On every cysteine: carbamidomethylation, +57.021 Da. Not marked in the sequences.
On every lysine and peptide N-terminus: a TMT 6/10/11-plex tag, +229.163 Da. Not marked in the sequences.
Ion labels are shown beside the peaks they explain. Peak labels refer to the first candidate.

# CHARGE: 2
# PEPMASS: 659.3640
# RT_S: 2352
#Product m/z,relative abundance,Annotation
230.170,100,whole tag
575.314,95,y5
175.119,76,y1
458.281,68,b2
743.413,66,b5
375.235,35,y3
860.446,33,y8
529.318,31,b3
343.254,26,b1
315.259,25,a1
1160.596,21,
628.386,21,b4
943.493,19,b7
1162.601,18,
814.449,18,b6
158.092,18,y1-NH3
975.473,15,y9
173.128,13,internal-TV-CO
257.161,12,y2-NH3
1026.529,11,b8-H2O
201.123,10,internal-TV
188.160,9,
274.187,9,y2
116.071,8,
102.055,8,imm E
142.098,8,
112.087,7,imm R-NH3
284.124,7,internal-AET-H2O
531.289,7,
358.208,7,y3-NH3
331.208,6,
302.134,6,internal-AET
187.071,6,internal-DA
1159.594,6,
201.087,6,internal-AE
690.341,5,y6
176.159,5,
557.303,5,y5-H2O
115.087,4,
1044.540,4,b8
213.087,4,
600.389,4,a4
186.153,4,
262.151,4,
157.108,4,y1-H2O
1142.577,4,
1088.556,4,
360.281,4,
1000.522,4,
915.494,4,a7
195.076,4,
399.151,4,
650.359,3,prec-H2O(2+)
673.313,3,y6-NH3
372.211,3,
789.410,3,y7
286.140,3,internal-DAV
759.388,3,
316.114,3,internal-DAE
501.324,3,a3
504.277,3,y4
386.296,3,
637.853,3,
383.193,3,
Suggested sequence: IDAVDAETVR
Confidence in the match: very high, 99%
Runners-up: none found
Modified residues: only the fixed ones
Molecular formula: C53[13C]4H97N14[15N]O20
Calculated monoisotopic mass: 1316.7139 Da
Mass error: -0.3 ppm
Intensity explained: 85%
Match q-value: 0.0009
Protein: Mitochondrial-processing peptidase subunit beta (Pmpcb, Q9CXT8)
Residues: 442-451
Organism: Mus musculus

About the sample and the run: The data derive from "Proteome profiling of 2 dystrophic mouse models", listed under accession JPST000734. The sample was taken from Mus musculus. Conditions of this sample: strain: C57BL/6 background; material: tibialis anterior muscle; health: mixed: healthy and Duchenne muscular dystrophy models; time: 16 weeks of age; multiplexed genotypes: wild type, mdx, mdx52 (3 mice each); fraction: IEF fraction 14. The sample was digested using trypsin. How were the spectra acquired? On Q Exactive, using HCD.